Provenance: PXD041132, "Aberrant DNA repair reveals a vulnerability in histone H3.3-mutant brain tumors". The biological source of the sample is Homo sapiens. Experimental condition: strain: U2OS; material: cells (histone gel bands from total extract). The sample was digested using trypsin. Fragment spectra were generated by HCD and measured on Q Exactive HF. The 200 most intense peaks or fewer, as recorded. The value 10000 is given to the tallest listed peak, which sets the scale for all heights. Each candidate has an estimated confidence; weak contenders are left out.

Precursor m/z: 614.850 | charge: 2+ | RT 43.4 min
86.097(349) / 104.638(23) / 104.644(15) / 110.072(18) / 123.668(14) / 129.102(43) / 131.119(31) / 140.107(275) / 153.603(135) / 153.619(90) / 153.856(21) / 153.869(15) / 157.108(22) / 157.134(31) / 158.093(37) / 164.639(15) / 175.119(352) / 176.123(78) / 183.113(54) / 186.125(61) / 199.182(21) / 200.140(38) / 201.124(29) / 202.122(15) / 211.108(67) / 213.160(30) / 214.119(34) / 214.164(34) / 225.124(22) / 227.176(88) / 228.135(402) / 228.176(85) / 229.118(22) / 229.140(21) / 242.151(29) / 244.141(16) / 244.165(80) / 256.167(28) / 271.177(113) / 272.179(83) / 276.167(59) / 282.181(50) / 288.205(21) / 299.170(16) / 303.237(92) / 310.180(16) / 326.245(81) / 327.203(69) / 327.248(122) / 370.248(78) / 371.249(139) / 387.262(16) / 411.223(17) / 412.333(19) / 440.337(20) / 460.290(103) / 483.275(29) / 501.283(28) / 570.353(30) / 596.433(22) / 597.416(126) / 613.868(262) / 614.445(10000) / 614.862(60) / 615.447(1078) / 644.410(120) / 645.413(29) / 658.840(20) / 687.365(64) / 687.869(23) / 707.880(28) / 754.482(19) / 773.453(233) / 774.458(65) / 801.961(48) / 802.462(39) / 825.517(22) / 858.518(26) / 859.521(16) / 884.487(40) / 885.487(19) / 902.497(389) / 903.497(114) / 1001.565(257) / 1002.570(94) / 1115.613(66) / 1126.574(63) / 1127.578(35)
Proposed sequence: LNVEEK(prop)K(prop)TR (90%)
Modifications: propionylation on K6 and propionylation on K7
Matched intensity: 19%
Backbone bonds with an ion: 8 of 8
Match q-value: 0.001
Residues the ladder does not order: none
Peak assignments: 86.097 imm L/I | 157.108 y1-H2O | 158.093 y1-NH3 | 175.119 y1 | 176.123 y1 M+1 | 186.125 internal NV-CO | 200.140 a2 | 201.124 internal VE-CO | 211.108 b2-NH3 | 214.119 internal NV | 228.135 b2 | 229.118 internal VE | 229.140 b2 M+1 | 276.167 y2 | 310.180 b3-NH3 | 327.203 b3 | 460.290 y3 | 501.283 y7²⁺ | 644.410 y4 | 645.413 y4 M+1 | 773.453 y5 | 774.458 y5 M+1 | 884.487 y6-H2O | 885.487 y6-H2O M+1 | 902.497 y6 | 903.497 y6 M+1 | 1001.565 y7 | 1002.570 y7 M+1 | 1115.613 y8